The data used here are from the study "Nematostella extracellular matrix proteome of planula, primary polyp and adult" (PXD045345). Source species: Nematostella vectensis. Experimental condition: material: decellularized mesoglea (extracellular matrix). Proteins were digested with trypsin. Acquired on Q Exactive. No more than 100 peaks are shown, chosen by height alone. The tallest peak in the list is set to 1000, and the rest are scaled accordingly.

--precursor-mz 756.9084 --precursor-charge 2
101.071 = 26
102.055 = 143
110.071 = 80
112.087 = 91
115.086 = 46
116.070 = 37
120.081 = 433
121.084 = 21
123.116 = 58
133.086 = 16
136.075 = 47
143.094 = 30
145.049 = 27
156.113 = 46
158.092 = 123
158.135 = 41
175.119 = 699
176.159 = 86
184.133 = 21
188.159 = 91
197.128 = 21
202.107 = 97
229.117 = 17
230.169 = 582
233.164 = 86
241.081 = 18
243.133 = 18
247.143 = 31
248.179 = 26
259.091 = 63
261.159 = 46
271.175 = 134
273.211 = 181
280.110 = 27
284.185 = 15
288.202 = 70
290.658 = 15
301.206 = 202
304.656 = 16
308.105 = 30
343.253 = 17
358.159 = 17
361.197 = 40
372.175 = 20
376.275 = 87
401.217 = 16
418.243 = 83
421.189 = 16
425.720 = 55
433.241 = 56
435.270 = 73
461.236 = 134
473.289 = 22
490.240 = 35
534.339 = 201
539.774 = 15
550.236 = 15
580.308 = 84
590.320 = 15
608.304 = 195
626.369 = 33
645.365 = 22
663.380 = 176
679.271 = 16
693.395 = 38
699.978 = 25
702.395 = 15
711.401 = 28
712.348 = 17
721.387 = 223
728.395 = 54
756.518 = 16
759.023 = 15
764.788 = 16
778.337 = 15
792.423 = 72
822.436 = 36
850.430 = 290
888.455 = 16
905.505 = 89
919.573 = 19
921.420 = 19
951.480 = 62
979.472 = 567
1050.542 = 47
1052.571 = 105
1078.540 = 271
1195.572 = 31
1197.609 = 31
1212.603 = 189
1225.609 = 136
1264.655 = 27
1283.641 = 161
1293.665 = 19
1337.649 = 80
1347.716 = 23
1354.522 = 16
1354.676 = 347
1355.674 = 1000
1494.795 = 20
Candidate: [TMT6plex]-AC[Carbamidomethyl]FLEEVFLR 0.99
PTMs: a TMT 6/10/11-plex tag on the N-terminus and carbamidomethylation on C2; Molecular formula: C67[13C]4H110N15[15N]O18S; Monoisotopic mass: 1511.8009 Da; Share of listed intensity explained: 67%; Bond coverage: 9 of 9; Stretches of unproven order: none
Explained peaks: [(102.055, "imm(E)"), (112.087, "imm(R-NH3)"), (120.081, "imm(F)"), (121.084, "imm(F) M+1"), (158.092, "y1-NH3"), (175.119, "y1"), (229.117, "internal EV"), (230.169, "whole tag"), (233.164, "internal FL-CO"), (241.081, "internal EE-H2O"), (243.133, "internal LE"), (247.143, "internal VF"), (259.091, "internal EE"), (261.159, "internal FL"), (271.175, "y2-NH3"), (273.211, "a1"), (280.110, "internal C[Carbamidomethyl]F-CO"), (288.202, "y2"), (301.206, "b1"), (308.105, "internal C[Carbamidomethyl]F"), (358.159, "internal EEV"), (372.175, "internal LEE"), (418.243, "y3-NH3"), (421.189, "internal C[Carbamidomethyl]FL"), (433.241, "a2"), (435.270, "y3"), (461.236, "b2"), (534.339, "y4"), (580.308, "a3"), (608.304, "b3"), (645.365, "y5-H2O"), (663.380, "y5"), (693.395, "a4"), (721.387, "b4"), (792.423, "y6"), (822.436, "a5"), (850.430, "b5"), (905.505, "y7"), (951.480, "a6"), (979.472, "b6"), (1050.542, "a7"), (1052.571, "y8"), (1078.540, "b7"), (1195.572, "y9-NH3"), (1197.609, "a8"), (1212.603, "y9"), (1225.609, "b8")]